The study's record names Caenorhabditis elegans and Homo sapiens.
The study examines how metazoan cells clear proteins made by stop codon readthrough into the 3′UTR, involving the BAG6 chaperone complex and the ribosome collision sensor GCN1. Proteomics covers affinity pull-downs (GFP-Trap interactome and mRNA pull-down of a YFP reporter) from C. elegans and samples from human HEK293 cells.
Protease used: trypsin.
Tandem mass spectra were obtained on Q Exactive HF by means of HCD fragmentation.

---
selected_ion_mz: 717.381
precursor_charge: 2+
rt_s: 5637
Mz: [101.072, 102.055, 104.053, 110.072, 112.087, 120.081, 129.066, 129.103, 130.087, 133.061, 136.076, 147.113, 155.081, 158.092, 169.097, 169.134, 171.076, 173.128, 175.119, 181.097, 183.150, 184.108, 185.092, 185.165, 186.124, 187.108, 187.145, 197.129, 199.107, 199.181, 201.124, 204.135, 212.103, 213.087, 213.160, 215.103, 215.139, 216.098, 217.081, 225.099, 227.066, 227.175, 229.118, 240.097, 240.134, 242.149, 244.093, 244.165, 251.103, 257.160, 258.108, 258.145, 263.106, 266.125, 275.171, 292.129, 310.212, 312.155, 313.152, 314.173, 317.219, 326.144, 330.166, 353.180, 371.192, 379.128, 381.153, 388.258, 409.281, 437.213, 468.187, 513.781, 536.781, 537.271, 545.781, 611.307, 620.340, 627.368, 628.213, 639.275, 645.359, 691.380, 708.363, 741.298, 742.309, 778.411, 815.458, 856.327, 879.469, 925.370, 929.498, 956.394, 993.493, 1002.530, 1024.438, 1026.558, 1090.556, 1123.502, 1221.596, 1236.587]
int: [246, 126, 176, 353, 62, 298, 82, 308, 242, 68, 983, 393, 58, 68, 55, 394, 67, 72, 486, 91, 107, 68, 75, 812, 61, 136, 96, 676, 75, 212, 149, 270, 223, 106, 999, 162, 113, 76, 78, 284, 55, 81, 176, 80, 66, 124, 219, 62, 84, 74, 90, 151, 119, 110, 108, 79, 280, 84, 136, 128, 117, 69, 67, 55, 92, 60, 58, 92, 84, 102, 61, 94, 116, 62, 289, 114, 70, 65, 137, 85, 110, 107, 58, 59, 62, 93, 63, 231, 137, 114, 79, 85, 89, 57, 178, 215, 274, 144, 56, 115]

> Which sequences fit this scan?
IVMPNTSAGM[+15.9949]VIGK (confident, 99%)

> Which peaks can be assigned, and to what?
104.053  Imm-M
129.103  y1-H2O
130.087  y1-NH3
147.113  y1
185.165  a2
186.124  y2-H2O
187.108  y2-NH3
204.135  y2
213.160  b2
216.098  internal SAG
313.152  internal PNT
317.219  y3
513.781  y11-CH4SO^2
536.781  y11-H2O^2
537.271  y11-NH3^2
545.781  y11^2
611.307  y12^2
620.340  y6
691.380  y7
778.411  y8
815.458  y9-CH4SO
879.469  y9
1026.558  y11-CH4SO
1090.556  y11
1221.596  y12

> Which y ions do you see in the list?
y1, y2, y3, y6, y7, y8, y9, y11 and y12.

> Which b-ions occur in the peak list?
b2.

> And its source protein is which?
K Homology domain-containing protein (nova-1, A0A4V0ILI5, Caenorhabditis elegans), residues 142 to 155.

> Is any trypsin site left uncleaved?
No missed cleavages.